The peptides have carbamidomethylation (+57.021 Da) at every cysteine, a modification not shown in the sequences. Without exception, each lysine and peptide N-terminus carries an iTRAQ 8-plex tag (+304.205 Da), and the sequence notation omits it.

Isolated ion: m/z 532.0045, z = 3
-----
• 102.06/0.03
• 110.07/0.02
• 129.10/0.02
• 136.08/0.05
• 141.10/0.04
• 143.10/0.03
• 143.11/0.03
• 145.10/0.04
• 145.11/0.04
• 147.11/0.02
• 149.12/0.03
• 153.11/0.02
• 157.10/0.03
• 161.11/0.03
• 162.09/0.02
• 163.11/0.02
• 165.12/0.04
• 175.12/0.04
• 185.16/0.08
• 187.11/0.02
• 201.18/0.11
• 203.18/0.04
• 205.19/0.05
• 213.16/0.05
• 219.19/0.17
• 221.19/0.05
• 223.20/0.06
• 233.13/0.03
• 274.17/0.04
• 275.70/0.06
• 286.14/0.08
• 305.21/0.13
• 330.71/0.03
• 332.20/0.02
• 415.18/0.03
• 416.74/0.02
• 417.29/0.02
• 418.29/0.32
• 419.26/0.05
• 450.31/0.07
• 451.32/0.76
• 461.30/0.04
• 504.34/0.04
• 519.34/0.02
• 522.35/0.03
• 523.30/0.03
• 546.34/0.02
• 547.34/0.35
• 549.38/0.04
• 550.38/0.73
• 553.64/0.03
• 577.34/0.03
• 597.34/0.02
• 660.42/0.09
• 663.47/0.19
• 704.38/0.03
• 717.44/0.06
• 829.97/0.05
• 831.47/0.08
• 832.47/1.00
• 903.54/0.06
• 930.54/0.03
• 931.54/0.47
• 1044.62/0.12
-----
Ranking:
1) IELGDVIVK	confident
PTMs: only the fixed ones
Formula: C59[13C]14H128N16[15N]2O20
Precursor mass error: -2.9 ppm
Backbone bonds with an ion: 8 of 8
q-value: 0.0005
Protein match: PDZ domain-containing protein (PHATRDRAFT_49932, B7GCC8)
Residues: 999-1007
Species: Phaeodactylum tricornutum
Peak labels: 102.06 (imm(E)) | 185.16 (internal-VI-CO) | 213.16 (internal-VI) | 275.70 (y2^2) | 286.14 (internal-LGD) | 305.21 (cleaved tag) | 415.18 (internal-ELGD) | 418.29 (b1) | 451.32 (y1) | 519.34 (a2) | 547.34 (b2) | 550.38 (y2) | 660.42 (b3) | 663.47 (y3) | 717.44 (b4) | 832.47 (b5) | 903.54 (a6) | 931.54 (b6) | 1044.62 (b7)

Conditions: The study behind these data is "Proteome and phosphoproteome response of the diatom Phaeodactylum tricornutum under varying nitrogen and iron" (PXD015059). Sample species: Phaeodactylum tricornutum. Sample details: material: cells. Digestion was done with trypsin. Instrument | LTQ Orbitrap Velos.